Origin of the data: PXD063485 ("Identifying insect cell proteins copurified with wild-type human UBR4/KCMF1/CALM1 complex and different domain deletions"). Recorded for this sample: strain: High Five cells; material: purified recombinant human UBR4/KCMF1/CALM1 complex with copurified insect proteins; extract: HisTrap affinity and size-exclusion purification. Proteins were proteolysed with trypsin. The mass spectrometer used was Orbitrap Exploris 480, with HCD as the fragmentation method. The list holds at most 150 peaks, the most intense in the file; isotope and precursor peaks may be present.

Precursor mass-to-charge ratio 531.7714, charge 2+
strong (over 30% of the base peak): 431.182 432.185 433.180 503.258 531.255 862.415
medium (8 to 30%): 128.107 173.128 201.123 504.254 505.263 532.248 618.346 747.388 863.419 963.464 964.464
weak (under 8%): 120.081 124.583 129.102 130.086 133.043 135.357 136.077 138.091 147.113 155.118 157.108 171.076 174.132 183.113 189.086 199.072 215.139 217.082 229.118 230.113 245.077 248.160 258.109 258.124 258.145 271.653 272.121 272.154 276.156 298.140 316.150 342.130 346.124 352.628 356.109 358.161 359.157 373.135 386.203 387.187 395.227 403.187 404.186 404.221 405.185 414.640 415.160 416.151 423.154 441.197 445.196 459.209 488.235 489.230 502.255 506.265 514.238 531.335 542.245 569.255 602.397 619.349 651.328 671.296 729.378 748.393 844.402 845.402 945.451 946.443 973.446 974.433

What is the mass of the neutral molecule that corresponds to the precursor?
1061.528 Da, i.e. (m/z − 1.00728) × 2.

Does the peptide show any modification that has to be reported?
Negative.

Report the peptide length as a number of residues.
The peptide is 9 residues long.

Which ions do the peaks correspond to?
147.113: y1 +K | 276.156: y2 +E | 618.346: y5 +LTQ | 747.388: y6 +E | 862.415: y7 +D | 963.464: y8 +T | 201.123: b2 +VT | 316.150: b3 +D | 445.196: b4 +E | 129.102: y1-H2O | 130.086: y1-NH3 | 258.145: y2-H2O | 386.203: y3-H2O | 387.187: y3-NH3 | 488.235: y4-NH3 | 729.378: y6-H2O | 844.402: y7-H2O | 945.451: y8-H2O | 183.113: b2-H2O | 298.140: b3-H2O | 173.128: a2 | 346.124: internal TDE | 358.161: internal DEL | 359.157: internal TQE | 459.209: internal TDEL | 174.132: a2 13C | 619.349: y5 13C | 748.393: y6 13C | 845.402: y7-H2O 13C | 863.419: y7 13C | 964.464: y8 13C

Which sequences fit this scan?
1. VTDELTQEK (99%)

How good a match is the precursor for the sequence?
theoretical_mz=531.7693; error=+3.9 ppm.

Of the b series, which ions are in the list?
b2, b3 and b4.

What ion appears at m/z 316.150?
The identity of the m/z 316.150 peak is b3: the first 3 residues (VTD), charge 1+.

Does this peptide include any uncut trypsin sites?
No missed sites.